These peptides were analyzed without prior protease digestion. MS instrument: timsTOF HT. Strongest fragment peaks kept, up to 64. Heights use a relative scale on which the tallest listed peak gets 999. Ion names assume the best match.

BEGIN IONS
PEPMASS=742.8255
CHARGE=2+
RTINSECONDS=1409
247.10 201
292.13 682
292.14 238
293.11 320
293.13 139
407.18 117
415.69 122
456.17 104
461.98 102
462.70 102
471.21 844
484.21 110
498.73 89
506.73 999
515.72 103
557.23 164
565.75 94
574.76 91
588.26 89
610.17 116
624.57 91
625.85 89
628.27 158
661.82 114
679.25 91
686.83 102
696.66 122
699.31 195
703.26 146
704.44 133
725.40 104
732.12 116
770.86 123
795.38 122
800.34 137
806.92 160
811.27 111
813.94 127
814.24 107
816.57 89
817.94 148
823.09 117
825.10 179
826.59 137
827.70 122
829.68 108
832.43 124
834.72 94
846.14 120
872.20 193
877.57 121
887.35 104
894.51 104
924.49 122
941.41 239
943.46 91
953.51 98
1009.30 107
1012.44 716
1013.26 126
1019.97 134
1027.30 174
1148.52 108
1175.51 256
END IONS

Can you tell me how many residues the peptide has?
A total of 12 residues.

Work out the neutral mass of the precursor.
Neutral mass: 1483.636 Da; formula: (m/z − 1.00728) × 2.

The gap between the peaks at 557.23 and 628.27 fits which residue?
Here the gap is 71.04, a match for alanine (A) with its residue mass of 71.04.

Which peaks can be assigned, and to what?
y2-H2O at 292.13, y2-NH3 at 293.11, b7^2+ at 407.18, y3-NH3 at 456.17, b8-NH3^2+ at 462.70, b8^2+ at 471.21, b9^2+ at 506.73, b4 at 557.23, b10^2+ at 588.26, b5 at 628.27, b6 at 699.31, b8 at 941.41, b9 at 1012.44, b10 at 1175.51

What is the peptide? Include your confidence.
[+42.0106]-VDYHAANQAYQY
Conf.: 99%
Competing matches: none found